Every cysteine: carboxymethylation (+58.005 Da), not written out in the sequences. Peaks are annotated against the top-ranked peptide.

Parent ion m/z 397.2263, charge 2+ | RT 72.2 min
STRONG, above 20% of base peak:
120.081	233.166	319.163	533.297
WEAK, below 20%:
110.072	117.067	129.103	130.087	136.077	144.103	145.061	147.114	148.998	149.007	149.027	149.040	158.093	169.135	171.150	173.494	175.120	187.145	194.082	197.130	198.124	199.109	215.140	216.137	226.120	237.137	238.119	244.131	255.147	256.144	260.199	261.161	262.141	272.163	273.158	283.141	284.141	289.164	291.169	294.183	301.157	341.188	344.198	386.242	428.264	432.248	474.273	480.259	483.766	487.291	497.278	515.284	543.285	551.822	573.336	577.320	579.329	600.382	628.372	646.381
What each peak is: 147.114: y1 +K; 262.141: y2 +S[Formyl]; 319.163: y3 +G; 432.248: y4 +L; 533.297: y5 +T; 646.381: y6 +L; 261.161: b2 +FL; 129.103: y1-H2O; 130.087: y1-NH3; 244.131: y2-H2O; 515.284: y5-H2O; 628.372: y6-H2O; 344.198: b3-H2O; 233.166: a2; 187.145: int(LT-CO); 197.130: int(LT-H2O); 215.140: int(LT); 272.163: int(TLG); 120.081: imm. F
Candidate: FLTLGS[Formyl]K, probability 90%
PTMs: formylation on S6
Molecular formula: C37H60N8O11
Mass error: -0.1 ppm
Matched intensity: 70%
Cleavages seen: 6 of 6
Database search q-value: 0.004

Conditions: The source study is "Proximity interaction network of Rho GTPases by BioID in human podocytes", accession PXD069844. This sample is of Homo sapiens origin. The sample: material: immortalized podocytes, streptavidin pulldown; treatment: BioID bait Cdc42; genotype: wild type. Enzyme used for proteolysis: trypsin. Spectra from Orbitrap Fusion.